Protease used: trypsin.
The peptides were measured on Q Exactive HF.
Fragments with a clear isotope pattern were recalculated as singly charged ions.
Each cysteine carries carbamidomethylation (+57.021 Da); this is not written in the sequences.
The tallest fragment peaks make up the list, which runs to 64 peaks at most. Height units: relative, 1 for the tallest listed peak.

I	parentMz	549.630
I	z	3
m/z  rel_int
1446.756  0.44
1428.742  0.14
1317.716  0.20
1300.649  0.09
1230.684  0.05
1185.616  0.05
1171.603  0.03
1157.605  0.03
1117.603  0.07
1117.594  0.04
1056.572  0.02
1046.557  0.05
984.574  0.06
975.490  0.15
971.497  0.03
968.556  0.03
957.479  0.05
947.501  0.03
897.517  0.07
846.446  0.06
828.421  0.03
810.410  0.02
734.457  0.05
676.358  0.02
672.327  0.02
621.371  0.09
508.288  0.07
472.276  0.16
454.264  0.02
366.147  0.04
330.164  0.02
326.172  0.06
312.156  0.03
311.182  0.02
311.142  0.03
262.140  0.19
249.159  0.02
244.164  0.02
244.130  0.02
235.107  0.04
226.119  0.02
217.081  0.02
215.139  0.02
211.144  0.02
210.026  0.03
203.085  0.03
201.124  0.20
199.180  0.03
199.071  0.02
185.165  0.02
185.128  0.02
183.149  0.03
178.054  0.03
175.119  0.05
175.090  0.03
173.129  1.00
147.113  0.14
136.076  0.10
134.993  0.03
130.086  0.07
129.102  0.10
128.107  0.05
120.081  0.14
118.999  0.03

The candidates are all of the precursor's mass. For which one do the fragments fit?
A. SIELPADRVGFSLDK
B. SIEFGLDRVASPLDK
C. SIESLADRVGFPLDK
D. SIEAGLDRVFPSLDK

C, that is, SIESLADRVGFPLDK.

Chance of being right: 99%
Peak identities: 120.081: imm. F | 129.102: y1-H2O | 130.086: y1-NH3 | 147.113: y1 | 173.129: a2 | 183.149: int. PL-CO | 185.128: int. LA | 199.071: int. ES-H2O | 201.124: b2 | 211.144: int. PL | 217.081: int. ES | 244.130: y2-H2O | 262.140: y2 | 312.156: b3-H2O | 326.172: int. PLD | 330.164: b3 | 454.264: y4-H2O | 472.276: y4 | 676.358: y6 | 1046.557: y9 | 1117.603: y10 | 1157.605: b11-H2O | 1230.684: y11 | 1317.716: y12 | 1428.742: y13-H2O | 1446.756: y13